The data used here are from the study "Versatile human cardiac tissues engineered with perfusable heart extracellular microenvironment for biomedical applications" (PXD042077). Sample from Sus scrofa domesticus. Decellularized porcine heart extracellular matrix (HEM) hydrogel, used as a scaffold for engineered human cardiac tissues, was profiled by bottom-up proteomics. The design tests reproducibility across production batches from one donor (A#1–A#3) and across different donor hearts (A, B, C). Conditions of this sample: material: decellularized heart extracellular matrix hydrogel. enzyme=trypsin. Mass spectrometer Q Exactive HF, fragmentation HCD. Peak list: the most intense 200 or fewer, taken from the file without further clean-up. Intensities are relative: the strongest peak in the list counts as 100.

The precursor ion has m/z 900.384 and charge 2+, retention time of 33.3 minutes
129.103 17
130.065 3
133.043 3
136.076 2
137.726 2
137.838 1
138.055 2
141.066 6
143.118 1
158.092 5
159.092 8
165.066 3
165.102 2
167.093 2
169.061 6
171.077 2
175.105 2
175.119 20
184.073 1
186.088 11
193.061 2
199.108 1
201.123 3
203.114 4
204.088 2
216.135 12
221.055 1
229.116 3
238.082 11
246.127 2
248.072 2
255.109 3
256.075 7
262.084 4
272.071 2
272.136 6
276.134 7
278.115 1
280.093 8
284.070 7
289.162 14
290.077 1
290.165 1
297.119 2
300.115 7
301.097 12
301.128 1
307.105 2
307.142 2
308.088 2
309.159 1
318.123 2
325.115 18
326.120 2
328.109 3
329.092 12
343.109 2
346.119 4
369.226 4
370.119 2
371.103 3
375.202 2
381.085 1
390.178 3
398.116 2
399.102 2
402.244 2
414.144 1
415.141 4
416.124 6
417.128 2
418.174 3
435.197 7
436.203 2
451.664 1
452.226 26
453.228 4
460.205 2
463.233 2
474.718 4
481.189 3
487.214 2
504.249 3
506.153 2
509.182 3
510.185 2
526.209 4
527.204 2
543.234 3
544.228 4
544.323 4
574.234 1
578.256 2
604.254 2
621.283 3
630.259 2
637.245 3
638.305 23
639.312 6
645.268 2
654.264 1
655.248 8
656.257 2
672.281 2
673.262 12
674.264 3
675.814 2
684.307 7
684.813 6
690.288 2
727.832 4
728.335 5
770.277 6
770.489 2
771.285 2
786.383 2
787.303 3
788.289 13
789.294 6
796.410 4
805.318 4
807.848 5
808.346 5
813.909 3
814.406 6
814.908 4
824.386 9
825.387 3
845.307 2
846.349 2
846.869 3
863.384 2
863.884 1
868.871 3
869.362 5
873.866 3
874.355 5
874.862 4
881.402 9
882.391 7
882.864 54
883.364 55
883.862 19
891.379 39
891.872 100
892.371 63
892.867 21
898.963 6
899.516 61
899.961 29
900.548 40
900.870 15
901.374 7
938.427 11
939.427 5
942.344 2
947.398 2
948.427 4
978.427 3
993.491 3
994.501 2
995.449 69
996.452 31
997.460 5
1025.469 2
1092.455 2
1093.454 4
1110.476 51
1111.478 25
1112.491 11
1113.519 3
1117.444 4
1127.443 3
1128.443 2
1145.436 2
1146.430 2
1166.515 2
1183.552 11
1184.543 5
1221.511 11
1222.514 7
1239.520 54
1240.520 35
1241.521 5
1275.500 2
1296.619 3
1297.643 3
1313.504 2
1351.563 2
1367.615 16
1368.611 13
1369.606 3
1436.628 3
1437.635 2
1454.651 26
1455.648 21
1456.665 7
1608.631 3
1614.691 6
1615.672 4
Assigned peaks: 133.043 [immonium C(cam)] | 136.076 [immonium Y] | 158.092 [a1] | 159.092 [immonium W] | 175.119 [y1] | 186.088 [b1] | 216.135 [int. SK] | 248.072 [int. C(cam)S] | 272.136 [y2-NH3] | 278.115 [int. YN] | 289.162 [y2] | 290.165 [y2 isotope] | 301.128 [int. GGW] | 318.123 [a2] | 328.109 [b2-H2O] | 329.092 [b2-NH3] | 346.119 [b2] | 415.141 [b3-H2O] | 416.124 [b3-NH3] | 417.128 [b3-NH3 isotope] | 435.197 [y3-NH3] | 436.203 [y3-NH3 isotope] | 451.664 [b8-NH3^2] | 452.226 [y3] | 453.228 [y3 isotope] | 460.205 [int. SKED] | 543.234 [b4-H2O] | 621.283 [y4-NH3] | 638.305 [y4] | 639.312 [y4 isotope] | 672.281 [b5-H2O] | 673.262 [b5-NH3] | 674.264 [b5-NH3 isotope] | 684.307 [y11^2] | 684.813 [y11^2 isotope] | 690.288 [b5] | 727.832 [y12^2] | 728.335 [y12^2 isotope] | 787.303 [b6-H2O] | 788.289 [b6-NH3] | 789.294 [b6-NH3 isotope] | 805.318 [b6] | 807.848 [y13^2] | 808.346 [y13^2 isotope] | 824.386 [y5] | 825.387 [y5 isotope] | 845.307 [b7-NH3] | 881.402 [y6] | 891.379 [p-H2O^2] | 891.872 [p-NH3^2] | 892.371 [p-NH3^2 isotope] | 892.867 [p-NH3^2 2nd isotope] | 938.427 [y7] | 939.427 [y7 isotope] | 978.427 [y8-NH3] | 995.449 [y8] | 996.452 [y8 isotope] | 997.460 [y8 2nd isotope] | 1092.455 [y9-H2O] | 1093.454 [y9-NH3] | 1110.476 [y9] | 1111.478 [y9 isotope] | 1145.436 [b10-NH3] | 1146.430 [b10-NH3 isotope] | 1221.511 [y10-H2O] | 1222.514 [y10-H2O isotope] | 1239.520 [y10] | 1240.520 [y10 isotope] | 1241.521 [y10 2nd isotope] | 1367.615 [y11] | 1368.611 [y11 isotope] | 1369.606 [y11 2nd isotope] | 1436.628 [y12-H2O] | 1437.635 [y12-H2O isotope] | 1454.651 [y12] | 1455.648 [y12 isotope] | 1608.631 [b13-NH3] | 1614.691 [y13]
Sequences that fit:
* (cam)-QC(cam)SKEDGGGWWYNR | 30%
* something unlisted | 70%